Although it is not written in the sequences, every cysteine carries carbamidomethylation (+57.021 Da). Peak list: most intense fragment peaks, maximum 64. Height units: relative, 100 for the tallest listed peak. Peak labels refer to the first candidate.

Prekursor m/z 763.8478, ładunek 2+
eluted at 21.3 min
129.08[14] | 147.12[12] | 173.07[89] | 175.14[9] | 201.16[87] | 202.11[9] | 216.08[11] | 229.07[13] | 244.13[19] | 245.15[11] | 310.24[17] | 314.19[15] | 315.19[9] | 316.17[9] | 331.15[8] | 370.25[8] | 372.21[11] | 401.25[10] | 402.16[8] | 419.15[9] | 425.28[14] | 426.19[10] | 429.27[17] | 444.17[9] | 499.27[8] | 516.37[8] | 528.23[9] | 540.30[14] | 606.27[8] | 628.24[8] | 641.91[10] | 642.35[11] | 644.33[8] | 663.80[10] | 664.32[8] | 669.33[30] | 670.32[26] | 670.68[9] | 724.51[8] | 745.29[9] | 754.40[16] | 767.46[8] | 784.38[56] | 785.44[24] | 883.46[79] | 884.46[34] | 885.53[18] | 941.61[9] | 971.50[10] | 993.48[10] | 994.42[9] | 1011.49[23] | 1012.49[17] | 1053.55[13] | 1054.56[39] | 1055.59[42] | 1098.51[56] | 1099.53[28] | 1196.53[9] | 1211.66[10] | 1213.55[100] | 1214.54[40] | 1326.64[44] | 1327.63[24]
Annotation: 147.12 (y1+ +K), 310.24 (y2+ +Y), 425.28 (y3+ +D), 540.30 (y4+ +D), 669.33 (y5+ +E), 784.38 (y6+ +D), 883.46 (y7+ +V), 1011.49 (y8+ +Q), 1098.51 (y9+ +S), 1213.55 (y10+ +D), 1326.64 (y11+ +L), 663.80 (y11++), 201.16 (b2+ +SL), 314.19 (b3+ +L), 429.27 (b4+ +D), 516.37 (b5+ +S), 644.33 (b6+ +Q), 129.08 (y1-H2O+), 993.48 (y8-H2O+), 1196.53 (y10-NH3+), 499.27 (b5-NH3+), 173.07 (a2+), 401.25 (a4+), 785.44 (y6+ 13C), 884.46 (y7+ 13C), 1012.49 (y8+ 13C), 1099.53 (y9+ 13C), 1214.54 (y10+ 13C), 1327.63 (y11+ 13C)
Peptide: SLLDSQVDEDDYK
ID confidence: very strong
Modifications: none; Molecular formula: C64H99N15O28; Bonds covered: 11 of 12; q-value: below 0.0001; From protein: non-specific serine/threonine protein kinase (Nmar_1410, A9A3P4); Taxon: Nitrosopumilus maritimus

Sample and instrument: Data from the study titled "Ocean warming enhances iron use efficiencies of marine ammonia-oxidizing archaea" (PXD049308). The sample was sourced from Nitrosopumilus maritimus SCM1. Sample conditions: strain: SCM1; material: whole cells; medium: trace metal clean medium with 1 mM ammonia. enzyme=trypsin. Instrument | Orbitrap Fusion. Fragment tolerance: 0.5 m/z.